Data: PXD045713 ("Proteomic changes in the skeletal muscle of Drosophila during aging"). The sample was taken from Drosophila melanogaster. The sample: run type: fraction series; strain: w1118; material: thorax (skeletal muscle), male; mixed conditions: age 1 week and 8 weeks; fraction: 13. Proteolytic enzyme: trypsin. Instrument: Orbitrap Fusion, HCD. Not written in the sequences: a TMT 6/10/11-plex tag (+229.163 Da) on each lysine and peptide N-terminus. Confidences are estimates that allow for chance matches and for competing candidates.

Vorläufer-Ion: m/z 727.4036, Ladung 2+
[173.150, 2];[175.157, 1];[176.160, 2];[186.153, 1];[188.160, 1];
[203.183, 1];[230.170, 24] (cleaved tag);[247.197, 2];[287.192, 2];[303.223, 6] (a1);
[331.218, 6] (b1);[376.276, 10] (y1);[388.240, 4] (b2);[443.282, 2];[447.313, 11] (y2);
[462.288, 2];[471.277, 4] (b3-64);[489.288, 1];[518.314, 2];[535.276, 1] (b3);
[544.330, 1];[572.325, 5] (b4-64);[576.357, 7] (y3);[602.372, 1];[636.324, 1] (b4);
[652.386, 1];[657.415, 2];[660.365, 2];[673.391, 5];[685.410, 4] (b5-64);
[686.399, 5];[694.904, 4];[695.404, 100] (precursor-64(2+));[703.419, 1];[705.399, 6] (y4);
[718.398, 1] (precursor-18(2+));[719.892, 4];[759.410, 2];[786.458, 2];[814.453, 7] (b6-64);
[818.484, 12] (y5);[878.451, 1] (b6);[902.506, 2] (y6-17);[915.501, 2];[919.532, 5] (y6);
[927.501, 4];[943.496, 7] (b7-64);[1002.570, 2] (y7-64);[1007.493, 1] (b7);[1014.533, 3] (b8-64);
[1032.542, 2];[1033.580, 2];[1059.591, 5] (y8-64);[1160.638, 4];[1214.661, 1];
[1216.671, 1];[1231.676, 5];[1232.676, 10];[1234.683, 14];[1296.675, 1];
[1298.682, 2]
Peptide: TGM[Oxidation]TLEEAK [very high, 99%]
Calculated monoisotopic mass: 1452.7900 Da
Error: +1.8 ppm
Cleavages seen: 8 of 8
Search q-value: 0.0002
Protein: Mitochondrial import inner membrane translocase subunit Tim16 (blp, Q9VF08)
Taxon: Drosophila melanogaster
Neutral mass: 1452.793 Da
Order not shown by the fragments: none